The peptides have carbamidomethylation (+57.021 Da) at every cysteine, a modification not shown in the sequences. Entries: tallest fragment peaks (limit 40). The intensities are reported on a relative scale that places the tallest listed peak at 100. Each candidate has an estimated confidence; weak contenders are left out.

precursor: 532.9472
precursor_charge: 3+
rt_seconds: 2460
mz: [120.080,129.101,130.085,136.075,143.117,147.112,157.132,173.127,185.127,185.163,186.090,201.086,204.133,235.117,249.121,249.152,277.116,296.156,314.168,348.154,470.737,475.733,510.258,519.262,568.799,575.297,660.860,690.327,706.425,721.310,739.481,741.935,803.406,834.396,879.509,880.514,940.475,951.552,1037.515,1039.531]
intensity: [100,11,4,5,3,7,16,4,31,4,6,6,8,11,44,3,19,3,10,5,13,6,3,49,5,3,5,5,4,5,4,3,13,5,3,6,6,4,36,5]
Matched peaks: y1 147.112, y2 204.133, y5 575.297, y6 690.327, y7 803.406, y8 940.475, y8++ 470.737, y9 1037.515, y9++ 519.262, y10++ 568.799, y12++ 660.860, b2 277.116, b3 348.154, y1-H2O 129.101, y1-NH3 130.085, y9-H2O++ 510.258, a2 249.121, int. AL-CO 157.132, int. AL 185.127, int. EA 201.086, int. PH 235.117, int. EAL-H2O 296.156, int. EAL 314.168, int. PHLDEE 721.310, immonium F 120.080
Matches: {"FEALVPHLDEELGK": 0.99}
Modified residues: none; Molecular formula: C73H113N17O23; Theoretical neutral mass: 1595.8195 Da; Error: +0.2 ppm; Share of listed intensity explained: 86%; Cleavages seen: 10 of 13; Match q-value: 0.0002; Neutral mass: 1595.820 Da

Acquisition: Protease for the digest: trypsin. Recorded with HCD fragmentation (instrument: Orbitrap Exploris 480).